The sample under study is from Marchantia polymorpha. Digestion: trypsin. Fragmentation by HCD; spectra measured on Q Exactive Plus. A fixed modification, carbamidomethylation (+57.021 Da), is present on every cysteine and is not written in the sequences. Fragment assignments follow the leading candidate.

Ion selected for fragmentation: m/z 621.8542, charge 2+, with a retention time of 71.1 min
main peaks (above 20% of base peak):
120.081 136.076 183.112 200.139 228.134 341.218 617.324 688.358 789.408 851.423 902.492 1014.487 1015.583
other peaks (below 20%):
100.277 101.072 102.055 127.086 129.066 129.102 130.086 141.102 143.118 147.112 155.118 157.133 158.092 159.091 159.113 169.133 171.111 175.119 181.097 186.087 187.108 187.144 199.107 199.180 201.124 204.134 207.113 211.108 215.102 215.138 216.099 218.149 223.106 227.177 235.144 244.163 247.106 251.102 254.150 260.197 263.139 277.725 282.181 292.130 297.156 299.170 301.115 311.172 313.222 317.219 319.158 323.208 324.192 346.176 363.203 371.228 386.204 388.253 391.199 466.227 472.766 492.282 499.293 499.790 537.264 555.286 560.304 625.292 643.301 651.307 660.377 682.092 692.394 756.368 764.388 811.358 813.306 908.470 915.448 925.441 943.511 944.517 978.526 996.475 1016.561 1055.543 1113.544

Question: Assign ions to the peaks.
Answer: 101.072 [imm Q], 129.066 [int(AG)], 129.102 [y1-H2O], 130.086 [y1-NH3], 147.112 [y1], 186.087 [int(AGG)], 187.144 [int(LT-CO)], 199.180 [int(LL-CO)], 200.139 [a2], 211.108 [b2-NH3], 215.138 [int(LT)], 227.177 [int(LL)], 228.134 [b2], 260.197 [y2], 301.115 [int(GDQ)], 313.222 [a3], 323.208 [b3-H2O], 324.192 [b3-NH3], 341.218 [b3], 371.228 [y3-NH3], 386.204 [y8-H2O²⁺], 388.253 [y3], 560.304 [y5], 617.324 [y6], 688.358 [y7], 789.408 [y8], 902.492 [y9], 1015.583 [y10]

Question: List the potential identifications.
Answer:
1. NLLLTAGGDQLK (99%)

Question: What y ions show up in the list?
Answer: y1, y2, y3, y5, y6, y7, y8, y9 and y10.

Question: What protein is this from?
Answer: Uncharacterized protein (AXG93_909s1070, A0A176VFA8), residues 1165 to 1176.